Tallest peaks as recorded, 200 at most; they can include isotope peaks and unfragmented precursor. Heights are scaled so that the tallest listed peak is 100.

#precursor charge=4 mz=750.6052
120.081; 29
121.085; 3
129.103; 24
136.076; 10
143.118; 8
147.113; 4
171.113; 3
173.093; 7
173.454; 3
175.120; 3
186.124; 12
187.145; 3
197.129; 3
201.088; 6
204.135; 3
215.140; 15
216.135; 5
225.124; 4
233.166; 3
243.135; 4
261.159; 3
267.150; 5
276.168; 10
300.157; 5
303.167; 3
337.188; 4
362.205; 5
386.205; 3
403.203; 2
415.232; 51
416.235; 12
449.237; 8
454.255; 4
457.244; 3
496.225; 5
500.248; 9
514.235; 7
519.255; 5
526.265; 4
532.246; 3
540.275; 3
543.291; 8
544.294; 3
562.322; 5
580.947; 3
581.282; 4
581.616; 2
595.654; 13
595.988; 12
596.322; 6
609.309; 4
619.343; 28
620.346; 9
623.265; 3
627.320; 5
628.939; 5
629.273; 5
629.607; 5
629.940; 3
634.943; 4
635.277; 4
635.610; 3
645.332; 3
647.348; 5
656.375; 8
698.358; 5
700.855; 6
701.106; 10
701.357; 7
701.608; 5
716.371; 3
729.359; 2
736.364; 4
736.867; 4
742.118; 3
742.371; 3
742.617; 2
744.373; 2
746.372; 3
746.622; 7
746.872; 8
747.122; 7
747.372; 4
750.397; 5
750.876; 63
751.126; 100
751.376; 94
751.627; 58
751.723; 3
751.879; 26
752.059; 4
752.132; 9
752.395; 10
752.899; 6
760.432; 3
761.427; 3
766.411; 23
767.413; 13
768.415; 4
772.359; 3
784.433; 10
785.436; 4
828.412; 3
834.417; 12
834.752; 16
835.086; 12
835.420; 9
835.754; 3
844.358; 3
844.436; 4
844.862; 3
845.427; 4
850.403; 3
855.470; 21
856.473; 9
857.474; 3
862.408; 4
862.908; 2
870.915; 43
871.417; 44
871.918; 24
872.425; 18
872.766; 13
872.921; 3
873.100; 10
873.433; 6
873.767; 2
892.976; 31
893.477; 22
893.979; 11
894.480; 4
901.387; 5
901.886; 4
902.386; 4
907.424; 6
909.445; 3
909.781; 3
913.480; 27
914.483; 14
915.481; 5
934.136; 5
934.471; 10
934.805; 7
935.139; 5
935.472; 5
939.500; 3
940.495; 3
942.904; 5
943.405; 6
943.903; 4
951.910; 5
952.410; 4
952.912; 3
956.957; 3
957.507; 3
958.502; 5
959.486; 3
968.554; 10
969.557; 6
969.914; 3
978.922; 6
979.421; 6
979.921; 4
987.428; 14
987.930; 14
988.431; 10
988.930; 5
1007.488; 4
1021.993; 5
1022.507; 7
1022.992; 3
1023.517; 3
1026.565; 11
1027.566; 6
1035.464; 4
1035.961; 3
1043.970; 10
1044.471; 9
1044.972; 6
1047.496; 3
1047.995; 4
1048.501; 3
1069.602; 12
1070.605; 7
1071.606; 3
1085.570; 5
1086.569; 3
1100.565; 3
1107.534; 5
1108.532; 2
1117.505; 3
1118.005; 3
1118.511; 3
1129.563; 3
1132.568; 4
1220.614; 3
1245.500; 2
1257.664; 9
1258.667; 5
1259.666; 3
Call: GIASMHC[Carbamidomethyl]SANTDKQGENTAIFFGLSGTGK
Confidence in the match: 90%
Chemical formula: C126H199N37O44S2; Theoretical neutral mass: 2998.3913 Da; Precursor mass error: +0.1 ppm; Intensity explained: 24%; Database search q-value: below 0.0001; Observed mass: 2998.392 Da; Stretches of unproven order: G1-I2, A3-D12, K13-N17, G26-T27
Marked peaks: 120.081 [immonium F]; 121.085 [immonium F isotope]; 129.103 [y1-H2O]; 143.118 [a2]; 147.113 [y1]; 171.113 [b2]; 173.093 [y4-NH3²⁺]; 186.124 [y2-H2O]; 204.135 [y2]; 225.124 [y5²⁺]; 362.205 [y4]; 403.203 [internal IASM]; 449.237 [y5]; 457.244 [y9²⁺]; 562.322 [y6]; 619.343 [y7]; 620.346 [y7 isotope]; 634.943 [b18³⁺]; 635.277 [b18³⁺ isotope]; 635.610 [b18³⁺ 2nd isotope]; 766.411 [y8]; 767.413 [y8 isotope]; 768.415 [y8 2nd isotope]; 901.387 [b17²⁺]; 901.886 [b17²⁺ isotope]; 902.386 [b17²⁺ 2nd isotope]; 913.480 [y9]; 914.483 [y9 isotope]; 915.481 [y9 2nd isotope]; 942.904 [b18-H2O²⁺]; 943.405 [b18-H2O²⁺ isotope]; 943.903 [b18-H2O²⁺ 2nd isotope]; 951.910 [b18²⁺]; 952.410 [b18²⁺ isotope]; 952.912 [b18²⁺ 2nd isotope]; 978.922 [b19-NH3²⁺]; 979.421 [b19-NH3²⁺ isotope]; 979.921 [b19-NH3²⁺ 2nd isotope]; 987.428 [b19²⁺]; 987.930 [b19²⁺ isotope]; 988.431 [b19²⁺ 2nd isotope]; 988.930 [b19²⁺ 3rd isotope]; 1026.565 [y10]; 1027.566 [y10 isotope]; 1035.464 [b20-NH3²⁺]; 1035.961 [b20-NH3²⁺ isotope]; 1043.970 [b20²⁺]; 1044.471 [b20²⁺ isotope]; 1044.972 [b20²⁺ 2nd isotope]; 1117.505 [b21²⁺]; 1118.005 [b21²⁺ isotope]; 1118.511 [b21²⁺ 2nd isotope]; 1245.500 [b12]

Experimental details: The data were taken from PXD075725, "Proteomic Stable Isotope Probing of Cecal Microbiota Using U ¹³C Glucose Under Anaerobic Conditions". Experimental condition: organism: mouse cecal microbiota; treatment: 100% U-13C glucose labelling; medium: deoxygenated M9 medium with 0.3 g/L sodium thioglycolate; setting: anaerobic incubation. Protease for the digest: trypsin. Acquisition details: instrument Orbitrap Fusion Lumos, fragmentation HCD.